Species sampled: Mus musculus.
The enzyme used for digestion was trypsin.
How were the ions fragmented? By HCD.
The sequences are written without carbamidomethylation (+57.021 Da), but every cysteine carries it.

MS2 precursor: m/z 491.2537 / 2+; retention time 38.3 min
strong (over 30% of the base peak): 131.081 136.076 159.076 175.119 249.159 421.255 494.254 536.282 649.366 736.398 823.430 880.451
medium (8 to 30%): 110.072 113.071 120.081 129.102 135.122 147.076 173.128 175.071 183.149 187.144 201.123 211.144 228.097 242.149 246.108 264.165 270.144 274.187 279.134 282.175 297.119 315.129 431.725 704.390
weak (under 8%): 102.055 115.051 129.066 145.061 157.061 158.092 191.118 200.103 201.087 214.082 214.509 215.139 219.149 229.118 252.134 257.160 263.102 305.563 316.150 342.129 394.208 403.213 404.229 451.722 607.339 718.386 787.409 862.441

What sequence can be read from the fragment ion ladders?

Taking the precursor at m/z 491.2537 with its charge of 2+, we get a neutral mass of 980.493 Da.

y series | from C-terminus | start H2O + H+ (19.018):
y1 175.119: +156.101 = R
y2 274.187: +99.068 = V
y3 421.255: +147.068 = F
y4 536.282: +115.027 = D
y5 649.366: +113.084 = L/I
y6 736.398: +87.032 = S
y7 823.430: +87.032 = S
y8 880.451: +57.021 = G
The last y ion falls 101.05 short of MH+, which corresponds to T

b series, N-terminal end first, starting from the mass of a proton (1.007):
b2 159.076: +158.069 = tentatively A + S, or G + T, order unknown
b3 246.108: +87.032 = S

TGSSLDFVR matches; calculated mass 980.493 Da. Note that the steps do not separate L from I.

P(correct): 0.99
Fragment assignments:
536.282  y4
159.076  b2
421.255  y3
823.430  y7
736.398  y6
131.081  a2
649.366  y5
880.451  y8
175.119  y1
120.081  imm. F
228.097  b3-H2O
246.108  b3
173.128  int(SL-CO)
201.123  int(SL)
315.129  b4-H2O
274.187  y2
147.076  int(SS-CO)
431.725  y8-H2O^2
175.071  int(SS)
257.160  y2-NH3
157.061  int(SS-H2O)
263.102  int(DF)
862.441  y8-H2O
316.150  int(SLD)
403.213  y7-H2O^2
229.118  int(LD)
145.061  int(GS)
404.229  y3-NH3
158.092  y1-NH3
718.386  y6-H2O